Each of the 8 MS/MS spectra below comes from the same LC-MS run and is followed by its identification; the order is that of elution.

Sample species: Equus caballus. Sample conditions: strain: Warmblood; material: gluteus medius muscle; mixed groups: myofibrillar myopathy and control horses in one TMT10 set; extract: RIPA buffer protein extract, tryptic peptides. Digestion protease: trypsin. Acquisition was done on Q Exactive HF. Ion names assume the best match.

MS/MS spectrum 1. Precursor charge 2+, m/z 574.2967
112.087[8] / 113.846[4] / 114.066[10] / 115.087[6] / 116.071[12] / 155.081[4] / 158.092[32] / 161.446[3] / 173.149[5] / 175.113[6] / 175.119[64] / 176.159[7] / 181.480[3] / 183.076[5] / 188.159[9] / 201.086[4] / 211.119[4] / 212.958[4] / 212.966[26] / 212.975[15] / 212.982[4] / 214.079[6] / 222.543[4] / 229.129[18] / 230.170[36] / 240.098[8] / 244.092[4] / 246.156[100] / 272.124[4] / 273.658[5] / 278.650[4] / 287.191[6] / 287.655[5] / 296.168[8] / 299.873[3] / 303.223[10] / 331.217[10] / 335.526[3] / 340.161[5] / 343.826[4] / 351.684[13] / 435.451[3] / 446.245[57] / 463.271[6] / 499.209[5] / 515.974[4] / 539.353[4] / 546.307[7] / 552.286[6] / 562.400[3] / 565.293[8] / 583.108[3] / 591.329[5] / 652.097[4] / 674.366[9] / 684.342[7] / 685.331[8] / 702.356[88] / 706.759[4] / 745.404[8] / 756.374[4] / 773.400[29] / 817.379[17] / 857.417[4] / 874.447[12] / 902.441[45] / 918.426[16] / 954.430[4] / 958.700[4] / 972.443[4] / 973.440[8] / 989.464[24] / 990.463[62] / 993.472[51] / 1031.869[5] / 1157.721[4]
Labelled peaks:
mz,ion
112.09,immonium R-NH3
158.09,y1-NH3
175.12,y1
183.08,AE-H2O internal
201.09,AE internal
229.13,y2-NH3
230.17,tag ion
244.09,DQ internal
246.16,y2
272.12,AEA internal
303.22,a1
331.22,b1
351.68,y6++
446.25,b2
546.31,a3
565.29,p-H2O++
674.37,a4
685.33,b4-NH3
702.36,b4
745.40,a5
756.37,b5-NH3
773.40,b5
817.38,y7
874.45,a6
902.44,b6
Call: (tmt)-TDQQAEAR
Confidence in the match: near certain, 99%
Next best: none
Chemical formula: C43[13C]4H79N14[15N]O18; Error: -3.8 ppm; Explained intensity: 58%; Protein: Troponin C, skeletal muscle (NCOA5, F6W0D2); Order taken from the database: none

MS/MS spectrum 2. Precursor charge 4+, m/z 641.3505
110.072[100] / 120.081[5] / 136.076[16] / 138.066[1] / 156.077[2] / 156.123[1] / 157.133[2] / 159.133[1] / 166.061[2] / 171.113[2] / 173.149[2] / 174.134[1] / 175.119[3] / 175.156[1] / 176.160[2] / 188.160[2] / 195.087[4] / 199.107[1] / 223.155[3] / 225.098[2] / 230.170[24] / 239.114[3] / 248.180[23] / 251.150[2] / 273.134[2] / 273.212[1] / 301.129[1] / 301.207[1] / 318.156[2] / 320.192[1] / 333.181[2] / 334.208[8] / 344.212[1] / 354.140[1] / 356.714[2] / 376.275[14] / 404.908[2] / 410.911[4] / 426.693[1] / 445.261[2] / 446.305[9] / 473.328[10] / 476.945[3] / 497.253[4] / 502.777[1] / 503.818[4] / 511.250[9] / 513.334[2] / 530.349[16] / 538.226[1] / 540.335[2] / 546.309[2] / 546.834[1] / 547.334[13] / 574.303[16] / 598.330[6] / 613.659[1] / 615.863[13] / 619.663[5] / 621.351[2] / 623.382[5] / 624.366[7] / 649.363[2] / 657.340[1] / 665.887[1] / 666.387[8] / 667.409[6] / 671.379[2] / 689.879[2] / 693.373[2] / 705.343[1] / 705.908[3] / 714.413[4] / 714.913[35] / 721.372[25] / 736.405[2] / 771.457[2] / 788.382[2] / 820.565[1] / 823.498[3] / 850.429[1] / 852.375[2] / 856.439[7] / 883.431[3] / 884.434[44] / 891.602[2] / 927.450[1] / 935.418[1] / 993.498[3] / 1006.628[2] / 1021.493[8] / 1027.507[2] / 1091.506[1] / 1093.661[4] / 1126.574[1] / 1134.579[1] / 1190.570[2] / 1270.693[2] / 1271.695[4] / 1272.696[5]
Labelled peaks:
mz,ion
110.07,immonium H
120.08,immonium F
136.08,immonium Y
171.11,PT-CO internal
199.11,PT internal
223.16,HI-CO internal
225.10,HS internal
230.17,tag ion
239.11,TH internal
251.15,HI internal
273.13,YH-CO internal
301.13,YH internal
344.21,b1
376.28,y1
410.91,y7+++
445.26,b2
446.31,y4++
476.95,y9+++
503.82,y5++
511.25,b6++
538.23,PTHSD internal
546.31,a3
547.33,y6++
574.30,b3
615.86,y7++
666.39,y8++
693.37,a4
705.91,y9-H2O++
714.91,y9++
721.37,b4
771.46,y10++
820.57,y3
856.44,a5
884.43,b5
891.60,y4
993.50,a6
1006.63,y5
1021.49,b6
1093.66,y6
1134.58,b7
Call: (tmt)-NTEFYHIPTHSDASK(tmt)K(tmt)
Confidence in the match: near certain, 99%
Next best: none
Chemical formula: C107[13C]12H183N26[15N]3O33; Error: -4.6 ppm; Explained intensity: 69%; Protein: PDZ and LIM domain 5 (PDLIM5, A0A5F5PHG7); Order taken from the database: S14-K15

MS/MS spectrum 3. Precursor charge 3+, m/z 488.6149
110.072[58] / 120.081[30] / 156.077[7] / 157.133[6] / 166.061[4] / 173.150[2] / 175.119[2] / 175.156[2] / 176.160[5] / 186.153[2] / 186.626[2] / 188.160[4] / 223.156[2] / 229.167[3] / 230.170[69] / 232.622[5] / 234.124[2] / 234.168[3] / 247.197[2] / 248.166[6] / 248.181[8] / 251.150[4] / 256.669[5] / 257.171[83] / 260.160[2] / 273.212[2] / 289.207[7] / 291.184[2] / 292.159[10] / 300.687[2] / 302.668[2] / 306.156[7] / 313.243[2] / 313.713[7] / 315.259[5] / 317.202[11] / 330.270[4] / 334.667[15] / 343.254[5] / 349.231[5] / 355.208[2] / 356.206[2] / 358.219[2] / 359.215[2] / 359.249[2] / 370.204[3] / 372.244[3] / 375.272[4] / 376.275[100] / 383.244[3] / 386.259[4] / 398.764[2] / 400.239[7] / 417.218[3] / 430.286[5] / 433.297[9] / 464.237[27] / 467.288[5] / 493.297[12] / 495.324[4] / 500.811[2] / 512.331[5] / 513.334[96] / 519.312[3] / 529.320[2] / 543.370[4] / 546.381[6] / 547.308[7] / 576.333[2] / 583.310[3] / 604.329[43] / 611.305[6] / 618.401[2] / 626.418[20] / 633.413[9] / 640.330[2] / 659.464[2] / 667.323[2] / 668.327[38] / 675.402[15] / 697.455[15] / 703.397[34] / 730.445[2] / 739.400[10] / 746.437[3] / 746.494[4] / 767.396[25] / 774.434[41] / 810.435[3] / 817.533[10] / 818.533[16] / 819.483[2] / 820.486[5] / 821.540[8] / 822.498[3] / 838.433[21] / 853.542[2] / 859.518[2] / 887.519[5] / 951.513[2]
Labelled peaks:
mz,ion
110.07,immonium H
120.08,immonium F
223.16,IH-CO internal
230.17,tag ion
251.15,IH internal
257.17,y2++
289.21,a1
313.71,y3++
317.20,b1
349.23,y4++
359.25,y1-NH3
376.28,y1
398.76,y5++
400.24,b2-CH4SO
464.24,b2
467.29,p-CH4SO+++
495.32,y2-H2O
500.81,y7++
513.33,y2
547.31,b3-CH4SO
583.31,a3
604.33,b4-CH4SO
611.31,b3
626.42,y3
640.33,a4
668.33,b4
697.46,y4
703.40,b5-CH4SO
739.40,a5
767.40,b5
774.43,b6-CH4SO
810.44,a6
838.43,b6
853.54,y6
887.52,b7-CH4SO
951.51,b7
Call: (tmt)-SM(ox)FGVAIHK(tmt)
Confidence in the match: near certain, 99%
Next best: none
Chemical formula: C61[13C]8H112N14[15N]2O16S; Error: -9.8 ppm; Explained intensity: 74%; Protein: Kelch-like protein 41 (KLHL41, F6W4S0); Order taken from the database: none

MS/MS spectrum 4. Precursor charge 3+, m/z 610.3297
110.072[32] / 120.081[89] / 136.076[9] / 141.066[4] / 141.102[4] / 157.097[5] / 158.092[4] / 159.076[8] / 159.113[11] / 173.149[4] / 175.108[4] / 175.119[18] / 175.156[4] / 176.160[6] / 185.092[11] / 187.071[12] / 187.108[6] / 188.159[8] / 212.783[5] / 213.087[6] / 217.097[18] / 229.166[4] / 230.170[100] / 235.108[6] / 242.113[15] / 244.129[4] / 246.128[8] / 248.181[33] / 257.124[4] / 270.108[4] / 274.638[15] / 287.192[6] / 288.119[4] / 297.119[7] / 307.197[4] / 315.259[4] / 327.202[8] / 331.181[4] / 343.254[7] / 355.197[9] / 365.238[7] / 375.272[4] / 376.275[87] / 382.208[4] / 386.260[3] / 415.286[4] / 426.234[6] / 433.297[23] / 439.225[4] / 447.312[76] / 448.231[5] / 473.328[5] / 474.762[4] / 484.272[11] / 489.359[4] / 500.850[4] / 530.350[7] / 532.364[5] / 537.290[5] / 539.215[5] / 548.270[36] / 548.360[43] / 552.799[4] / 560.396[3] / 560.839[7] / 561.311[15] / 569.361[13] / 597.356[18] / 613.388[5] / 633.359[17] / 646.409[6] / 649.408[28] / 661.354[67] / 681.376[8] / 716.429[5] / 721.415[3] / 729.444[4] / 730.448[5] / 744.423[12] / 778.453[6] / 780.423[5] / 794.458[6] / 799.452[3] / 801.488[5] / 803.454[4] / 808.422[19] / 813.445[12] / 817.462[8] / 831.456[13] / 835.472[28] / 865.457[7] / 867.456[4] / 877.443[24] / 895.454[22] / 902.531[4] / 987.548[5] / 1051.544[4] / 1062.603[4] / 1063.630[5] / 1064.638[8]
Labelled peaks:
mz,ion
120.08,immonium F
157.10,VG internal
159.08,GE-CO internal
159.11,SV-CO internal
187.07,GE internal
187.11,SV internal
217.10,FS-H2O internal
230.17,tag ion
235.11,FS internal
244.13,SVG internal
270.11,GET-H2O internal
287.19,b1
288.12,GET internal
376.28,y1
447.31,y2
484.27,b4-CH4SO
530.35,y3-H2O
548.27,b4
548.36,y3
597.36,b5-CH4SO
633.36,a5
649.41,y4
661.35,b5
744.42,b6-CH4SO
778.45,y5
780.42,a6
808.42,b6
817.46,y6-H2O
831.46,b7-CH4SO
835.47,y6
867.46,a7
877.44,b7-H2O
895.45,b7
987.55,b9-CH4SO
1051.54,b9
Call: (tmt)-GM(ox)GGLFSVGETTAK(tmt)
Confidence in the match: near certain, 99%
Next best: none
Chemical formula: C74[13C]8H135N17[15N]2O25S; Error: -7.3 ppm; Explained intensity: 63%; Protein: AFG3 like matrix AAA peptidase subunit 2 (AFG3L2, A0A3Q2GTN7); Order taken from the database: M2-G4

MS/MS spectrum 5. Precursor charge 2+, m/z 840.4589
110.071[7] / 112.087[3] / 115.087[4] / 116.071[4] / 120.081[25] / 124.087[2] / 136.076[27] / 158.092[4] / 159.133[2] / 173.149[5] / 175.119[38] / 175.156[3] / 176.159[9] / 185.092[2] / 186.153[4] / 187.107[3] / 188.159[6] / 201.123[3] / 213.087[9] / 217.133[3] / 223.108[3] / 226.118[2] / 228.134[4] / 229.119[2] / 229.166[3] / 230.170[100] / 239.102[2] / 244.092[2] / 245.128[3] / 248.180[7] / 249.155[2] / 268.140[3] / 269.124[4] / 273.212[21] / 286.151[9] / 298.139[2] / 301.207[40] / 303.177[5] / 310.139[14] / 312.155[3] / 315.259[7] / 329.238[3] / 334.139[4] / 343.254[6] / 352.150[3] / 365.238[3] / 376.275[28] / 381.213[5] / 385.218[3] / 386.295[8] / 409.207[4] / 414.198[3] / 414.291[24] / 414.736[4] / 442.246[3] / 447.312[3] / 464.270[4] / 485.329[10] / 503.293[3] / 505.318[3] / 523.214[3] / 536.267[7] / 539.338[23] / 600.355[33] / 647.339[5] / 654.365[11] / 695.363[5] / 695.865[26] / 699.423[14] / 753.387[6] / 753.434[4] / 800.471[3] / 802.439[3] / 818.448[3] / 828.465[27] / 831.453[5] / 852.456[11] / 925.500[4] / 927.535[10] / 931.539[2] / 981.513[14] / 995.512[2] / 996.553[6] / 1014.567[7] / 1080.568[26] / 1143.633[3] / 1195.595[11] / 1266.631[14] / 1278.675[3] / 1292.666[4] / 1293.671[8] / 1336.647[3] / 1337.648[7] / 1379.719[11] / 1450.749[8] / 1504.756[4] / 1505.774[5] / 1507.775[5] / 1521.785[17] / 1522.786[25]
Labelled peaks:
mz,ion
112.09,immonium R-NH3
136.08,immonium Y
158.09,y1-NH3
175.12,y1
187.11,VS internal
201.12,TV internal
228.13,VQ internal
229.12,VE internal
230.17,tag ion
273.21,a1
286.15,y2-NH3
301.21,b1
303.18,y2
334.14,SYT-H2O internal
352.15,SYT internal
385.22,y3-NH3
386.30,a2
414.29,b2
485.33,b3
503.29,y4
600.36,b4
699.42,b5
753.39,y6
800.47,a6
828.47,b6
831.45,p-H2O++
852.46,y7
927.54,b7
996.55,b8-H2O
1014.57,b8
1080.57,y9
1195.60,y10
1266.63,y11
1278.68,b10
1379.72,y12
Call: (tmt)-ALADVEVSYTVQR
Confidence in the match: near certain, 99%
Next best: none
Chemical formula: C71[13C]4H123N18[15N]O24; Error: -3.6 ppm; Explained intensity: 55%; Protein: Thimet oligopeptidase (THOP1, A0A9L0TP23); Order taken from the database: none

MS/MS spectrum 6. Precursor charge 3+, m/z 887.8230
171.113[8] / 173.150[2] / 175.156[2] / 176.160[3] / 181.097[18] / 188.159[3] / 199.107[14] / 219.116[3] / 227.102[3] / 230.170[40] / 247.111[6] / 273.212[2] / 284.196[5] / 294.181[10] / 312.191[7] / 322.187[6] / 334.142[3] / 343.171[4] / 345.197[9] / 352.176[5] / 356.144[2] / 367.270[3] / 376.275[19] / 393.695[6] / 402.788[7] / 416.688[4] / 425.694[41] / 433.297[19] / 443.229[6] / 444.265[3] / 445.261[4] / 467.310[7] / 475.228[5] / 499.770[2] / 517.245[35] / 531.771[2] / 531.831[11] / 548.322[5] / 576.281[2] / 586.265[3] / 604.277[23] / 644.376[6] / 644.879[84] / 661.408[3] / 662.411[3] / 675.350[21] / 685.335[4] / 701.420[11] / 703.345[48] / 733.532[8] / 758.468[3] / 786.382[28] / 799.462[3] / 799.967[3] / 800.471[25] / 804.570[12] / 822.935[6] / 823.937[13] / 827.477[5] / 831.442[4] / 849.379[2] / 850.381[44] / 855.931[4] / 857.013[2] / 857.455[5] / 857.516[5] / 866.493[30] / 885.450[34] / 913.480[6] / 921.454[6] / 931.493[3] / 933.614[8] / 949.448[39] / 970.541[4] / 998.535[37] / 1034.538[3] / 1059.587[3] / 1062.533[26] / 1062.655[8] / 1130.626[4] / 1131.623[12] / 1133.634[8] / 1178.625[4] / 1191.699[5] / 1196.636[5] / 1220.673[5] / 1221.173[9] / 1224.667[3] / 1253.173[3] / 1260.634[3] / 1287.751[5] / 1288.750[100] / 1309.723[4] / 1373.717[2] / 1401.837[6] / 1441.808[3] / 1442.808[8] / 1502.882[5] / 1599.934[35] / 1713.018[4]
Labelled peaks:
mz,ion
171.11,PT-CO internal
181.10,PT-H2O internal
199.11,PT internal
219.12,VM(ox)-CO internal
227.10,PE internal
230.17,tag ion
247.11,VM(ox) internal
294.18,LPT-H2O internal
312.19,LPT internal
334.14,SVM(ox) internal
345.20,b1
356.14,PEE internal
367.27,y2++
376.28,y1
402.79,y3++
467.31,y4++
517.25,b3
531.83,y5++
576.28,a4
586.27,b4-H2O
604.28,b4
644.88,y7++
675.35,a5
685.34,b5-H2O
701.42,y8++
703.35,b5
733.53,y2
786.38,b6-CH4SO
800.47,y10++
804.57,y3
850.38,b6
857.01,y11++
857.52,y11++ M+1
866.49,p-CH4SO+++
885.45,b7-CH4SO
913.48,PEEEAK(tmt) internal
921.45,a7
933.61,y4
949.45,b7
998.54,b8-CH4SO
1034.54,a8
1062.53,b8
1062.66,y5
1130.63,y16++
1191.70,y6
1196.64,b10-CH4SO
1260.63,b10
1288.75,y7
1309.72,b11-CH4SO
1373.72,b11
1401.84,y8
1502.88,y9
1599.93,y10
1713.02,y11
Call: (tmt)-DGDSVM(ox)VLPTIPEEEAK(tmt)K(tmt)
Confidence in the match: near certain, 99%
Next best: none
Chemical formula: C108[13C]12H200N23[15N]3O38S; Error: -3.0 ppm; Explained intensity: 78%; Order taken from the database: none

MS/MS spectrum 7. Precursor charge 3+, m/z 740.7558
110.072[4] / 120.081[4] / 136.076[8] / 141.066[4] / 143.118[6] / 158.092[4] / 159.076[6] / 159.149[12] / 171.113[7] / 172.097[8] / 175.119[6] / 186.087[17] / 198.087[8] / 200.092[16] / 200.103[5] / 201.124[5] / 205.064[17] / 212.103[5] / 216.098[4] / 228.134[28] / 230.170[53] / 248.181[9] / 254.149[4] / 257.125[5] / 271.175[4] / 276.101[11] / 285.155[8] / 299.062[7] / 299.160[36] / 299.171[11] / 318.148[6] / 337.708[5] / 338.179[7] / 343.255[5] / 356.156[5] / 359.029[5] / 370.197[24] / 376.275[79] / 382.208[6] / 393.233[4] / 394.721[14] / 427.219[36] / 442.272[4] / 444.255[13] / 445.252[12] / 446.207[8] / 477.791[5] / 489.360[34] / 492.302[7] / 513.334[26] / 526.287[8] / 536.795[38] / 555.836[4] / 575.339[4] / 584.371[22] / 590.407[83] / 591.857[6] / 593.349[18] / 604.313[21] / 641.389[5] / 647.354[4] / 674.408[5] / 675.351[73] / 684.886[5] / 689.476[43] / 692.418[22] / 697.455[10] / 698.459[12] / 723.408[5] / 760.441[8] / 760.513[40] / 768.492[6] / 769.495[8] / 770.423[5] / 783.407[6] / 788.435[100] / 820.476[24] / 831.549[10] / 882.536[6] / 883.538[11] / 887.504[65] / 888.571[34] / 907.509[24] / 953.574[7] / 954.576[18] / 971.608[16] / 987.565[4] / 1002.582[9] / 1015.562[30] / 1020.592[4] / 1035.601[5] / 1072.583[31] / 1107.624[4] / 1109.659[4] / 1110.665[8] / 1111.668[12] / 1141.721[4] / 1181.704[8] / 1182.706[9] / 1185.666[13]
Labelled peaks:
mz,ion
141.07,TG-H2O internal
143.12,GL-CO internal
158.09,QG-CO internal
159.08,TG internal
171.11,GL internal
186.09,QG internal
200.10,GAA internal
201.12,VT internal
205.06,M(ox)G internal
228.13,VQ internal
230.17,tag ion
276.10,M(ox)GA internal
285.16,VQG internal
299.17,QGL internal
318.15,GLM(ox) internal
376.28,y1
446.21,QGLM(ox) internal
489.36,y2
590.41,y3
604.31,b4
647.35,a5
675.35,b5
689.48,y4
760.44,a6
760.51,y5
770.42,b6-H2O
788.44,b6
831.55,y6
887.50,b7
888.57,y7
971.61,y8-CH4SO
987.57,a8
1015.56,b8
1035.60,y8
1072.58,b9
1141.72,y10-CH4SO
1185.67,b10
Call: (tmt)-STGEALVQGLM(ox)GAAVTLK(tmt)
Confidence in the match: near certain, 99%
Next best: none
Chemical formula: C91[13C]8H172N22[15N]2O30S; Error: -6.5 ppm; Explained intensity: 58%; Protein: Ubiquinone biosynthesis protein (COQ9, A0A9L0R204); Order taken from the database: S1-E4

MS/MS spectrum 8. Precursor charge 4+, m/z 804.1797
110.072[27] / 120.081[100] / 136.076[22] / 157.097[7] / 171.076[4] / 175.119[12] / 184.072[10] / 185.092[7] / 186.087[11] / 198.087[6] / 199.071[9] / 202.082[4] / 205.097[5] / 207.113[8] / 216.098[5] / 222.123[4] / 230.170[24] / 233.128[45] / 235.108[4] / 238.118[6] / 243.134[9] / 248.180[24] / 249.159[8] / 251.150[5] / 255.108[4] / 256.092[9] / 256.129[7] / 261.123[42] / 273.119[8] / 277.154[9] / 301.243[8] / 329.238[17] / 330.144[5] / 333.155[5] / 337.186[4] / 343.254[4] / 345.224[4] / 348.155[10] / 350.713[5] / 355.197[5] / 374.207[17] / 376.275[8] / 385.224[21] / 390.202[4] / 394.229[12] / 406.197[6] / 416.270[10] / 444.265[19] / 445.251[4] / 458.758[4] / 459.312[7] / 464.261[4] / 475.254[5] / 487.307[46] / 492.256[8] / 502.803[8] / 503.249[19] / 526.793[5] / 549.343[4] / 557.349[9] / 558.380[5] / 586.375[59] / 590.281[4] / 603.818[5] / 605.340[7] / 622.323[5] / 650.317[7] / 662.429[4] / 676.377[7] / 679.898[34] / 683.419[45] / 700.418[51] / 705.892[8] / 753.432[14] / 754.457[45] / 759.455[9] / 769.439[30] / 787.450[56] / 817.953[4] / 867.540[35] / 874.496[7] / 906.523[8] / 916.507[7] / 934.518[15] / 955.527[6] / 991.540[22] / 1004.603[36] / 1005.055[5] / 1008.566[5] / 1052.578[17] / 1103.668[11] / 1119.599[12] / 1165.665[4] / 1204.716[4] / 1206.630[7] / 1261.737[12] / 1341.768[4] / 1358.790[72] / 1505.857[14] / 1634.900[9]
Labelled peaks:
mz,ion
110.07,immonium H
120.08,immonium F
136.08,immonium Y
157.10,SP-CO internal
175.12,y1
184.07,NS-H2O internal
185.09,SP internal
186.09,GQ internal
198.09,QS-H2O internal
202.08,NS internal
205.10,FG internal
207.11,SF-CO internal
216.10,QS internal
230.17,tag ion
233.13,PY-CO internal
235.11,SF internal
238.12,PGT-H2O internal
243.13,LE internal
249.16,YL-CO internal
251.15,HL internal
255.11,GQS-H2O internal
256.13,PGT internal
261.12,PY internal
273.12,GQS internal
277.15,YL internal
301.24,a1
329.24,b1
330.14,SPY-H2O internal
333.16,FGQ internal
345.22,y3
348.16,SPY internal
355.20,PGTV internal
374.21,PYL internal
390.20,LEF internal
406.20,YLE internal
416.27,b2
459.31,a3
487.31,b3
492.26,PGTVH internal
502.80,y9++
503.25,PYLE internal
558.38,a4
586.38,b4
605.34,PGTVHL internal
650.32,PYLEF internal
679.90,y13++
683.42,y6
700.42,b5
753.43,y14++
754.46,y7
759.46,a6
769.44,b6-H2O
787.45,b6
817.95,y15++
867.54,y8
874.50,y16++
906.52,a7
916.51,b7-H2O
934.52,b7
991.54,b8
1004.60,y9
1103.67,y10
1119.60,b9
1204.72,y11
1206.63,b10
1261.74,y12
1341.77,y13-NH3
1358.79,y13
1505.86,y14
1634.90,y15
Call: (tmt)-VSAVNSFGQSPYLEFPGTVHLAPQLAVR
Confidence in the match: near certain, 99%
Next best: none
Chemical formula: C145[13C]4H230N37[15N]O41; Error: -9.0 ppm; Explained intensity: 84%; Protein: Obscurin (OBSCN, A0A9L0SKN7); Order taken from the database: P11-Y12, P23-L25, A26-V27
Probably co-isolated: (tmt)-VDLPPGFMFK(tmt), 2+, precursor 804.96. Ions: y1 376.28, b2 444.27, b3 557.35, y6 955.53, y7 1052.58, y8 1165.67